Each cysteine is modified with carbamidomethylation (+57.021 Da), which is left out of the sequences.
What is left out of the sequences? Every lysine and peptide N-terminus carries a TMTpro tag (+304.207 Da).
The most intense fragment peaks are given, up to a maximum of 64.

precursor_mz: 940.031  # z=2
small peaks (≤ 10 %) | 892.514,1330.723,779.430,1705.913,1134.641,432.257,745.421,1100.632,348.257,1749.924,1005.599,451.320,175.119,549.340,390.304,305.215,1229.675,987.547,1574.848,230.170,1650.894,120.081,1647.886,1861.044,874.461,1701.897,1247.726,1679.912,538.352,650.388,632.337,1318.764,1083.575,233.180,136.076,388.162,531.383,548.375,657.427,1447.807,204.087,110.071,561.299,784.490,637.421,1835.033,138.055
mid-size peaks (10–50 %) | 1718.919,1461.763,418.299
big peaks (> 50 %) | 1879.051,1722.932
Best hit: LMTEIIELAESGIR [99%]
PTMs: only the fixed ones; Formula: C76[13C]7H144N18[15N]2O26S; Monoisotopic mass: 1878.0457 Da; Intensity explained: 56%; Backbone bonds with an ion: 11 of 13; Organism: Rattus norvegicus; Precursor neutral mass: 1878.047 Da; Order taken from the database: S11-I13
Explained peaks:
y1	175.119
y4	432.257
y5	561.299
y6	632.337
y7	745.421
y8	874.461
y9	987.547
y10	1100.632
y11	1229.675
y12	1330.723
y13	1461.763
b1	418.299
b2	549.340
b3	650.388
b4	779.430
b5	892.514
b6	1005.599
b7	1134.641
b8	1247.726
b9	1318.764
b10	1447.807
a1	390.304
prec	1879.051
tag ion	305.215

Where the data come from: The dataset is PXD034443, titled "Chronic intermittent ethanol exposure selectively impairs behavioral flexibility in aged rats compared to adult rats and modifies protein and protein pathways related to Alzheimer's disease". Species of origin: Rattus norvegicus. The sample: material: hippocampus; time: young adult (8 weeks old at start); tmt mix: ethanol gavage and water gavage rats; fraction: 6. The proteins were cleaved with trypsin. The instrument in this experiment was Q Exactive HF.